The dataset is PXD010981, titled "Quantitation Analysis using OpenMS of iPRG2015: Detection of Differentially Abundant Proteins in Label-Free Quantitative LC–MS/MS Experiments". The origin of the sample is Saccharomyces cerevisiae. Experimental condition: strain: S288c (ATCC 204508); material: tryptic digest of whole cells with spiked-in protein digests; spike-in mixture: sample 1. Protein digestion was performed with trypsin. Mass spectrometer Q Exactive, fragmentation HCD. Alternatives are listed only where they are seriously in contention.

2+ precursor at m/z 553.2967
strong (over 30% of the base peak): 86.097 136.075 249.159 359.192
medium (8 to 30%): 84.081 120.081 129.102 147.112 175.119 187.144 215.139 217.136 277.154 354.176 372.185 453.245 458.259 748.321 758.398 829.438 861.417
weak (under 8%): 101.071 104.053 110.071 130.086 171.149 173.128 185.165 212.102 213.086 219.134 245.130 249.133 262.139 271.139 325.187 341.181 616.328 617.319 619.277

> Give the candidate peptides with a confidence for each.
YIAAQTVPDK [99%]

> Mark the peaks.
84.081: imm. K-NH3
86.097: imm. L/I
101.071: imm. Q
129.102: y1-H2O
130.086: y1-NH3
136.075: imm. Y
147.112: y1
213.086: int(PD)
249.159: a2
262.139: y2
271.139: int(AAQ)
277.154: b2
341.181: y3-H2O
359.192: y3
372.185: int(AAQT)
458.259: y4
758.398: y7
829.438: y8

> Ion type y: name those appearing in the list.
y1, y2, y3, y4, y7 and y8.

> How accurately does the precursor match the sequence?
Using the theoretical m/z of 553.2980, one obtains an error of -2.4 ppm.